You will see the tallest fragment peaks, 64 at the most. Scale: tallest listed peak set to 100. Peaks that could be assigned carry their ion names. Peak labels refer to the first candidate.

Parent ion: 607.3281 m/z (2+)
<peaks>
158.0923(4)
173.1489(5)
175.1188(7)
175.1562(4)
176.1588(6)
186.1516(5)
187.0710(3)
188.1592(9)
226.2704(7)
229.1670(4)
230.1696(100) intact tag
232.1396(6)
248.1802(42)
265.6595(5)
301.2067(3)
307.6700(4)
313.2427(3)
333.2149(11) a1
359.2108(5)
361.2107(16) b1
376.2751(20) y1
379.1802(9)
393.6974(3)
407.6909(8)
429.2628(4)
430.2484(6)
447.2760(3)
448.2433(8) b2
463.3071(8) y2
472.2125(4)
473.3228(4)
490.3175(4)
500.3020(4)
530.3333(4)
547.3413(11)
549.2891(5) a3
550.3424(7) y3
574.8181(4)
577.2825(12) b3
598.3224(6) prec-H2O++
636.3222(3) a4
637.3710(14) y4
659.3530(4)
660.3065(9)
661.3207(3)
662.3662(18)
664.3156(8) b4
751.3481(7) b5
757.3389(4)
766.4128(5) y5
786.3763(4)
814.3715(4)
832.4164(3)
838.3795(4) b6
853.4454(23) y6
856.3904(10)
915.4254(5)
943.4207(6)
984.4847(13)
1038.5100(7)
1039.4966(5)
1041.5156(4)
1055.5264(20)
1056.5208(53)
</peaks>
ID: [TMT6plex]-MSESSSK[TMT6plex], 0.99
Precursor mass error: -0.8 ppm
Cleavages seen: 6 of 6
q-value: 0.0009
Protein: High mobility group protein HMG-I/HMG-Y (HMGA1, P17096)
Neutral mass: 1212.642 Da
Order taken from the database: none

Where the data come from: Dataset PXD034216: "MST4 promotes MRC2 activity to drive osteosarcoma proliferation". Taxonomy: Homo sapiens. Sample details: strain: SaOS-2; material: osteosarcoma cells; tmt mix: MST4 overexpression and empty vector control, three replicates each. Digested with trypsin. Acquired on Orbitrap Fusion with HCD.